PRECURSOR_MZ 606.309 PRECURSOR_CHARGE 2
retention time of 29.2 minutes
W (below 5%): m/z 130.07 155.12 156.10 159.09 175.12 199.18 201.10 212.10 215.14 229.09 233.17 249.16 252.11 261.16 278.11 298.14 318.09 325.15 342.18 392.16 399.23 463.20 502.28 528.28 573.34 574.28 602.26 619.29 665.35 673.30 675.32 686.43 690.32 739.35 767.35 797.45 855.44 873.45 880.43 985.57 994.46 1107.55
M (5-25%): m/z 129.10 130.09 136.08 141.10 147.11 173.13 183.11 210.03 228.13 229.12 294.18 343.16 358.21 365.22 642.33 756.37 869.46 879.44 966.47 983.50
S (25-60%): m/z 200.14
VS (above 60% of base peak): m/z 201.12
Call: DININNYAFK
P(correct): 99%
Intensity explained: 74% | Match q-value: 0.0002 | Neutral mass: 1210.603 Da | Residues whose order the peaks leave open: D1-I2
Fragment matches:
mz,ion
129.10,y1-18
130.09,y1-17
136.08,imm Y
147.11,y1
200.14,internal-IN-28
201.12,a2
228.13,internal-IN
229.09,internal-NN
229.12,b2
278.11,internal-NY
294.18,y2
325.15,b3-18
342.18,internal-NIN
343.16,b3
365.22,y3
392.16,internal-NNY
463.20,internal-NNYA
528.28,y4
642.33,y5
739.35,y6-17
756.37,y6
869.46,y7
966.47,y8-17
983.50,y8

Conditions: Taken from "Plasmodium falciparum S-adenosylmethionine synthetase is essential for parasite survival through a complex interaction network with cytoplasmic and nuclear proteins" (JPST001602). Sample conditions: organism: Plasmodium falciparum; strain: NF54; extract: streptavidin pull-down of biotinylated proteins; method: nanoLC-MS/MS Orbitrap Exploris 480 DDA positive mode. Cleavage enzyme: trypsin. The method of fragmentation was HCD.